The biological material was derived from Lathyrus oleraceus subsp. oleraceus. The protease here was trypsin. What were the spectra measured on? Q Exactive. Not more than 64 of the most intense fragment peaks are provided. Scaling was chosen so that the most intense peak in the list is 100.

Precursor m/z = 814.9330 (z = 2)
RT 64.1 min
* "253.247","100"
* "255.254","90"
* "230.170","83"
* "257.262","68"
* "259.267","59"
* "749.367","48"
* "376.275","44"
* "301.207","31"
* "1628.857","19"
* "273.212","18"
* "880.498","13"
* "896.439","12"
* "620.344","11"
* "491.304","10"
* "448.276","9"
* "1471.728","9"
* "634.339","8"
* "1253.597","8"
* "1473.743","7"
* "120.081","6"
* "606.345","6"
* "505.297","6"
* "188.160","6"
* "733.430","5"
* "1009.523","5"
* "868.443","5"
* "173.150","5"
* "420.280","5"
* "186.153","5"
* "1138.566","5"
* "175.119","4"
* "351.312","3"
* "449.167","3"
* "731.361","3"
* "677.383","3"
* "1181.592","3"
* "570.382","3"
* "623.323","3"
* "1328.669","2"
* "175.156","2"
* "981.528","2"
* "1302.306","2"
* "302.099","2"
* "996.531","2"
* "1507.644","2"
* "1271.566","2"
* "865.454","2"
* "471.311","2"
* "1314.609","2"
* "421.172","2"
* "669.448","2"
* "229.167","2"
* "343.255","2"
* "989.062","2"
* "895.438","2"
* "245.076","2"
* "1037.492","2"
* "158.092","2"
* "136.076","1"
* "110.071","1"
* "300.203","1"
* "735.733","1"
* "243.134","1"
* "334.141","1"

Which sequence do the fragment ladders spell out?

A neutral mass of 1627.851 Da follows from the precursor at m/z 814.9330 with charge 2+.

Beginning at water plus a proton (19.018), read the y ions from the C-terminus:
y1 376.275: +357.257 = K(+229.16)
y2 491.304: +115.029 = D
y3 620.344: +129.040 = E
y4 733.430: +113.086 = L/I
y5 880.498: +147.068 = F
y? 1181.592: +301.094 = a mass that would fit D + W
y? 1328.669: +147.077 = F
From the last y ion to the intact peptide (MH+): 300.19 = A with the terminal +229.16

b fragments, read from the N-terminus, starting with one proton (1.007):
b1 301.207: +300.200 = A with the terminal +229.16
b2 448.276: +147.069 = F
b3 505.297: +57.021 = G
b4 634.339: +129.042 = E
b5 749.367: +115.028 = D
b6 896.439: +147.072 = F
b7 1009.523: +113.084 = L/I
b8 1138.566: +129.043 = E
b9 1253.597: +115.031 = D
Mass difference, last b ion to MH+ minus H2O: 357.25 = K(+229.16)

So the match is (tmt)-AFGEDFLEDK(tmt), and its mass works out to 1627.850 Da. The ladders do not distinguish L from I.

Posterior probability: 0.99
Assigned peaks: 376.275 -> y1, 491.304 -> y2, 620.344 -> y3, 733.430 -> y4, 880.498 -> y5, 1181.592 -> y8, 1328.669 -> y9, 301.207 -> b1, 448.276 -> b2, 505.297 -> b3, 634.339 -> b4, 749.367 -> b5, 896.439 -> b6, 1009.523 -> b7, 1138.566 -> b8, 1253.597 -> b9, 731.361 -> b5-H2O, 273.212 -> a1, 420.280 -> a2, 606.345 -> a4, 868.443 -> a6, 981.528 -> a7, 1628.857 -> precursor, 302.099 -> int(GED), 334.141 -> int(FGE), 449.167 -> int(FGED), 120.081 -> imm F, 230.170 -> whole tag